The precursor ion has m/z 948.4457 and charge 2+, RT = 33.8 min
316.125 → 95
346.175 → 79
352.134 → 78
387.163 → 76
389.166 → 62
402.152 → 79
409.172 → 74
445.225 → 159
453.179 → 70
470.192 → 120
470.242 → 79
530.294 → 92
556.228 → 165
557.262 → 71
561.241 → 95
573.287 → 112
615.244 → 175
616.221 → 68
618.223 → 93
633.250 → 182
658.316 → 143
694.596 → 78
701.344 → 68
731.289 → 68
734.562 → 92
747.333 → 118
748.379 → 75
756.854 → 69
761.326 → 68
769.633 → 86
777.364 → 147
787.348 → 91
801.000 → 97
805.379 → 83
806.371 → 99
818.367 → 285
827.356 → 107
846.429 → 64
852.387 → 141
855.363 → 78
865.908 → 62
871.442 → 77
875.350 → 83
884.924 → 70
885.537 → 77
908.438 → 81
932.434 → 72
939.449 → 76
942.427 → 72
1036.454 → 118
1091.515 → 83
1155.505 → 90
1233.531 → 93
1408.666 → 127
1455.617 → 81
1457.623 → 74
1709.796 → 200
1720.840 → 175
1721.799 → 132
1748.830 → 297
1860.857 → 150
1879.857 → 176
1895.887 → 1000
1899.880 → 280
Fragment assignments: 561.241 is y5 | 805.379 is y7 +PF | 1408.666 is y12 | 387.163 is b4 | 1091.515 is b10 | 818.367 is b15++ | 1748.830 is b16 +L | 787.348 is y7-H2O | 470.192 is b5-H2O | 633.250 is b6-H2O | 747.333 is b7-NH3 | 865.908 is b16-H2O++ | 939.449 is precursor-H2O++ | 1895.887 is precursor | 658.316 is internal-PFGENL
Peptide: NANSTYLNGRPFGENLE (confidence 0.75); none of these (confidence 0.25)
Observed mass: 1894.877 Da

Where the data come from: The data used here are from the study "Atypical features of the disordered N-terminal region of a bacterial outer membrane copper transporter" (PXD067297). The material is from Caulobacter vibrioides NA1000. The sample: strain: NA1000; medium: PYE. Proteolysis: trypsin. The measurements were made on timsTOF Pro.